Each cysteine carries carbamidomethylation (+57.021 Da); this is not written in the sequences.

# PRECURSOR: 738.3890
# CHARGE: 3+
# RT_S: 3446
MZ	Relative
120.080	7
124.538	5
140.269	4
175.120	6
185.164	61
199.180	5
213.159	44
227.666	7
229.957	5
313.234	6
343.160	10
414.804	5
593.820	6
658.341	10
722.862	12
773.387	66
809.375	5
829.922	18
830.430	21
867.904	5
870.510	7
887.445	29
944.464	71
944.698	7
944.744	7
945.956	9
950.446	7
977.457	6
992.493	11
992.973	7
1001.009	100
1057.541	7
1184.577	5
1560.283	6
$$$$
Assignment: VILNDITEECRPPSSLITR
ID confidence: confident
Mods: only the fixed ones
Elemental formula: C94H161N27O32S
Monoisotopic mass: 2212.1522 Da
Error: -3.2 ppm
Explained intensity: 81%
Source protein: Integrin-linked kinase-associated serine/threonine phosphatase 2C (ILKAP, Q9H0C8)
Measured neutral mass: 2212.145 Da
Peptide ends: one end was not made by the enzyme
Annotated peaks:
- y1, 175.120
- a2, 185.164
- b2, 213.159
- int. LND, 343.160
- y10^2, 593.820
- y11^2, 658.341
- y12^2, 722.862
- y13^2, 773.387
- y14^2, 829.922
- y14^2 isotope, 830.430
- y8, 870.510
- y15^2, 887.445
- y16^2, 944.464
- y17-NH3^2, 992.493
- y17^2, 1001.009
- y18^2, 1057.541

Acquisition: Sampled organism(s): Homo sapiens. Recorded for this sample: material: colon biopsy tissue; clinical group: severe ulcerative colitis; treatment: none (no infliximab history). Proteolysis was carried out with trypsin. Fragmentation: HCD; instrument: Orbitrap Exploris 480.